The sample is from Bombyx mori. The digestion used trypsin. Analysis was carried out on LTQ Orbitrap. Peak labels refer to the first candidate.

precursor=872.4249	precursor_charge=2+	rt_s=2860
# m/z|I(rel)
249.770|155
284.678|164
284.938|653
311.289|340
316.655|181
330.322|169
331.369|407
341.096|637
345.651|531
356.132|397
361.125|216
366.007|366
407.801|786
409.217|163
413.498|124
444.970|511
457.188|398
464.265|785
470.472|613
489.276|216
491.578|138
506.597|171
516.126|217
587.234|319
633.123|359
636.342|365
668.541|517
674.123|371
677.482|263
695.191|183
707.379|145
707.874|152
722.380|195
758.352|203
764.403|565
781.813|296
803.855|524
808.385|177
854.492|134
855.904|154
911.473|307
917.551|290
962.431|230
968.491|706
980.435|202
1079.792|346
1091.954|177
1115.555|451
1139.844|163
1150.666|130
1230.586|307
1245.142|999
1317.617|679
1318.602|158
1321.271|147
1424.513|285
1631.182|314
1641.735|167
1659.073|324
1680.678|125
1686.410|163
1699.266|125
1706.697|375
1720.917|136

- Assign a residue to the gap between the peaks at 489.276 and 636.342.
  Taking the difference yields 147.066, in agreement with phenylalanine (F), residue mass 147.068.

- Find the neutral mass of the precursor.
  From (m/z − 1.00728) × 2 we get 1742.835 Da.

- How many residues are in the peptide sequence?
  Residues: 19.

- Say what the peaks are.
  489.276 [y5] | 636.342 [y6 +F] | 707.379 [y7 +A] | 764.403 [y8 +G] | 911.473 [y9 +F] | 968.491 [y10 +G] | 1115.555 [y11 +F] | 1230.586 [y12 +D] | 1317.617 [y13 +S] | 808.385 [y17++] | 980.435 [b11] | 409.217 [b6-H2O] | 758.352 [b9-H2O] | 962.431 [b11-H2O]

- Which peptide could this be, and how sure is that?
  GAGAGLSDFGFGAFSGLGR
Conf.: secure, 99%

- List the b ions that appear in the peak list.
  b11.